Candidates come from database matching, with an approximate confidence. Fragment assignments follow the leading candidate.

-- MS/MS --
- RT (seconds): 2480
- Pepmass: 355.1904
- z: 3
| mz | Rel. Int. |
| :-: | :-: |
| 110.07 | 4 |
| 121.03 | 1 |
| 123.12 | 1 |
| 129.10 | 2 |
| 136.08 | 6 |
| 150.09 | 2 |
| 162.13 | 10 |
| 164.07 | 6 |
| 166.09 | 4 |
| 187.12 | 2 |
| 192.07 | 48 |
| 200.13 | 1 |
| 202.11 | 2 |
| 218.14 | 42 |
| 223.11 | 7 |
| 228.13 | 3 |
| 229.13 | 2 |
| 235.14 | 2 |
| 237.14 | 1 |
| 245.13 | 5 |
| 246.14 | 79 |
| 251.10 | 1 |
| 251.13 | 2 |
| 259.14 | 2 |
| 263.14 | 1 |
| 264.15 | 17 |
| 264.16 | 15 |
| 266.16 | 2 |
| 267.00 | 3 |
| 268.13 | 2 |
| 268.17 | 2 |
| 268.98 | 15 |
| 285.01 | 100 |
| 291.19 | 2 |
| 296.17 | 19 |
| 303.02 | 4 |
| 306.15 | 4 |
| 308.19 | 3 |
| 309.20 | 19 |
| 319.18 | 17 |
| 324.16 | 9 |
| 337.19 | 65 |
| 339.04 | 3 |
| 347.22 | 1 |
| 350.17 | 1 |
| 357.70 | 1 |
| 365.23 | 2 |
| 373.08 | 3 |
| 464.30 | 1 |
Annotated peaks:
166.09	y(1) +F
251.10	b(2) +SY
350.17	b(3) +V
357.70	b(6)²⁺ +HKV
223.11	a(2)
110.07	immonium H
136.08	immonium Y
Top candidate: SYVHKVPSF
Assignment confidence: 60%
Could also be: KHVVETFFG (confidence 10%)
The evidence is split between these peptides.
Neutral mass: 1062.549 Da

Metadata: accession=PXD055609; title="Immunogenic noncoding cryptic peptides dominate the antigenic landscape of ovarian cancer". The sample material stems from Homo sapiens. The sample: clinical group: metastatic ovarian cancer; extract: HLA class I immunopeptidome. Digestion: none; peptides measured without protease treatment. Fragment spectra were generated by HCD and measured on Orbitrap Eclipse.